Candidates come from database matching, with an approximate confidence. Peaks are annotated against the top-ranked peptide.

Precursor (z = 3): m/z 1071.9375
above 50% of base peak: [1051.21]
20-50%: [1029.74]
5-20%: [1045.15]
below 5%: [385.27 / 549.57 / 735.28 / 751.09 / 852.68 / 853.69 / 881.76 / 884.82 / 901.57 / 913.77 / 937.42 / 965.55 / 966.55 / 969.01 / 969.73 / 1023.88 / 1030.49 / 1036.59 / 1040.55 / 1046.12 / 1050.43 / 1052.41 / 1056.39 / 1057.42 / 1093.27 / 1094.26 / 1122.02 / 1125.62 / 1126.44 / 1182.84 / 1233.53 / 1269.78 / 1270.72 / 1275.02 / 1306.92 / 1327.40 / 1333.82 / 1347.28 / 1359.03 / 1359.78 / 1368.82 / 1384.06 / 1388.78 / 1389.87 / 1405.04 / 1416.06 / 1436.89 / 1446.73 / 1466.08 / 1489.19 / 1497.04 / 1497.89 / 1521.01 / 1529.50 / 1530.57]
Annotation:
549.57  y7++
913.77  y15++
1125.62  y19++
965.55  b7+
966.55  b7+ isotope
Best candidate: [+229.1629]-IM[+15.9949]LFTGGPPTQGPGM[+15.9949]VVGDELK[+229.1629]IPIR (confidence 0.90)
PTMs: a TMT 6/10/11-plex tag on the N-terminus, oxidation on M2, oxidation on M15 and a TMT 6/10/11-plex tag on K22 | Monoisotopic mass: 3212.7707 Da | Precursor mass error: +6.2 ppm | Backbone bonds with an ion: 3 of 25 | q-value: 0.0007 | From protein: Protein transport protein Sec23B (SEC23B, Q15437) | Protein positions: 288-313 | Protein's organism: Homo sapiens | Order not fixed by the main ion series: I1-G7, P8-Q11, G12-D19, E20-R26

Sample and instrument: Sample species: Homo sapiens. The proteins had been digested by trypsin. The peptide ions were fragmented by CID; the mass spectrometer was Orbitrap Fusion Lumos. Fragment tolerance: 0.5 m/z.